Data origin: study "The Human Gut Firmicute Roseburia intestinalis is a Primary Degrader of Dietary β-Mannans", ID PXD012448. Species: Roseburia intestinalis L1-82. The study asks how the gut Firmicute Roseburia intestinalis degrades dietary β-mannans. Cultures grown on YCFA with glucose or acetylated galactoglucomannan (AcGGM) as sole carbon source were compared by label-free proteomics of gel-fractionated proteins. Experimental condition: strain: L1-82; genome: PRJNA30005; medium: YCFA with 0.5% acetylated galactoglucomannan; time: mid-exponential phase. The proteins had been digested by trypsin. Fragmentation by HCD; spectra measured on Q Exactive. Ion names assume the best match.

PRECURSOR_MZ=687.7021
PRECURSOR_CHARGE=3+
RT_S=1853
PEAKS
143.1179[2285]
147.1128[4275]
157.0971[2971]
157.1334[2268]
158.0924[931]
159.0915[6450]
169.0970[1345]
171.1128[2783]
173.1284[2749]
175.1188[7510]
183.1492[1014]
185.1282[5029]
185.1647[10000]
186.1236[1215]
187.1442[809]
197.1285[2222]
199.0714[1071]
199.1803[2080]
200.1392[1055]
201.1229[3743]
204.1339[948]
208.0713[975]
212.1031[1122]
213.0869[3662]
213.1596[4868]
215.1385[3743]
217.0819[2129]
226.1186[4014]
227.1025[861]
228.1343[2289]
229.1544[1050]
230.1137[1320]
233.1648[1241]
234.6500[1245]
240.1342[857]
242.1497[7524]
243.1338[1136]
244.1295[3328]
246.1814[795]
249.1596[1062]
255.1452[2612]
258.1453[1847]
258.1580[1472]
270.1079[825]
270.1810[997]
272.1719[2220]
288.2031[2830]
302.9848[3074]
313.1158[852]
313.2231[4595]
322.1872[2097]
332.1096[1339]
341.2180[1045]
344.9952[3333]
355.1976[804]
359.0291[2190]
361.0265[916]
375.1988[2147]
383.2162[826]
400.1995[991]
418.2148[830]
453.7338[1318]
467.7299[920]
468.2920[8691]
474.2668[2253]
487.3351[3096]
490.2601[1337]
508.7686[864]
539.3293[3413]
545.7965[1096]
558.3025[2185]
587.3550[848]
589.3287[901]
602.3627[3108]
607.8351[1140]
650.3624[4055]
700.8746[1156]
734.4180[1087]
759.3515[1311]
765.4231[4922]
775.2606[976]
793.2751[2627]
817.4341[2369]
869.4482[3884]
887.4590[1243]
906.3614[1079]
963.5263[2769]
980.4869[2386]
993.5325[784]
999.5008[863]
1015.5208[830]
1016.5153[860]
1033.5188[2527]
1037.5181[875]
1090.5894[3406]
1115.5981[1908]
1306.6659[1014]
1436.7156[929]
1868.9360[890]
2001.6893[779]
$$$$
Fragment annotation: y1 +R = 175.12, y4 +AIK = 487.34, y5 +N[Deamidated] = 602.36, y6 +Y = 765.42, y6++ = 383.22, y8 +DI = 993.53, y9 +P = 1090.59, y9++ = 545.80, y11 +SE = 1306.67, b2 +VI = 213.16, b3 +G = 270.18, y1-NH3 = 158.09, y3-NH3++ = 200.14, y15-H2O++ = 887.46, a2 = 185.16, int AIK = 313.22
Sequence: VIGLDKESEPDIYN[Deamidated]AIKR
Est. probability: 98%
Mass error: +2.7 ppm
Share of listed intensity explained: 22%
Bonds covered: 9 of 17
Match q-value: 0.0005
Source protein: Phosphoenolpyruvate carboxykinase (ATP) (pckA, C7GDF5)
Residues: 283-300